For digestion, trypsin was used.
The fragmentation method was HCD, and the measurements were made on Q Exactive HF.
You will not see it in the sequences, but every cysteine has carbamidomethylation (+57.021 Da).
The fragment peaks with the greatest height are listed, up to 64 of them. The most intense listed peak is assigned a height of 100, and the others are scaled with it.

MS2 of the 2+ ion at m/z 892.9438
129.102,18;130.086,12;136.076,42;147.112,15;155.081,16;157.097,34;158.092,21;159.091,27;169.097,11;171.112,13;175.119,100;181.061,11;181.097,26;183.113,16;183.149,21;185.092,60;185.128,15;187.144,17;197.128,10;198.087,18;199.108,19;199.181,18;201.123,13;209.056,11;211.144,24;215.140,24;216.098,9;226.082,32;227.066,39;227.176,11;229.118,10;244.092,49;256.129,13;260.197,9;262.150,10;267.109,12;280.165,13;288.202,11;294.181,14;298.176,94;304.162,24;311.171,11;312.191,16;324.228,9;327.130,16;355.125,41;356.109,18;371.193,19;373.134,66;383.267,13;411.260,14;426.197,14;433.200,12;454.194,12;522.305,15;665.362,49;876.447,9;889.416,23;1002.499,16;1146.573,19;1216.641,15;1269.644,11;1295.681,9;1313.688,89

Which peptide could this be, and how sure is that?
QDEVPTLIGNWVEER (high, 99%)

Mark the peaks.
m/z 175.119: y1+
m/z 304.162: y2+
m/z 433.200: y3+
m/z 889.416: y7+
m/z 1002.499: y8+
m/z 1216.641: y10+
m/z 1313.688: y11+
m/z 244.092: b2+
m/z 373.134: b3+
m/z 158.092: y1-NH3+
m/z 1295.681: y11-H2O+
m/z 226.082: b2-H2O+
m/z 227.066: b2-NH3+
m/z 355.125: b3-H2O+
m/z 356.109: b3-NH3+
m/z 454.194: b4-H2O+
m/z 216.098: a2+
m/z 171.112: internal IG
m/z 181.097: internal PT-H2O
m/z 187.144: internal TL-CO
m/z 197.128: internal VP
m/z 199.108: internal PT
m/z 199.181: internal LI-CO
m/z 201.123: internal EV-CO
m/z 215.140: internal TL
m/z 227.176: internal LI
m/z 229.118: internal EV
m/z 280.165: internal VPT-H2O
m/z 294.181: internal PTL-H2O
m/z 298.176: internal VPT
m/z 312.191: internal PTL
m/z 411.260: internal VPTL
m/z 159.091: imm(W)

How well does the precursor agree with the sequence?
Calculation gives m/z 892.9443, hence an error of -0.6 ppm.

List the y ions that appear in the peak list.
y1, y2, y3, y7, y8, y10 and y11.

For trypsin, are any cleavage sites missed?
No missed sites.